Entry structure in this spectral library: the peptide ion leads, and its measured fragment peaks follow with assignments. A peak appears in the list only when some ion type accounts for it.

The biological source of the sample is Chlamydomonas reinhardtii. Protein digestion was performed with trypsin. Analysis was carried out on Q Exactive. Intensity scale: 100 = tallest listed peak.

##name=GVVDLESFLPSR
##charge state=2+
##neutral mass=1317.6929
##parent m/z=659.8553
pk 341.1980 10 <y(3)-H2O>
pk 358.1630 10 <internal DLE>
pk 359.2010 25 <y(3)>
pk 371.1940 17 <b(4)>
pk 472.2870 21 <y(4)>
pk 484.2710 16 <b(5)>
pk 581.8150 19 <y(10)^2+>
pk 613.3170 37 <b(6)>
pk 619.3550 12 <y(5)>
pk 682.3420 10 <b(7)-H2O>
pk 706.3880 100 <y(6)>
pk 817.4170 8 <y(7)-H2O>
pk 835.4310 58 <y(7)>
pk 847.4170 9 <b(8)>
pk 948.5200 17 <y(8)>
pk 1063.5380 14 <y(9)>
Estimated confidence: near certain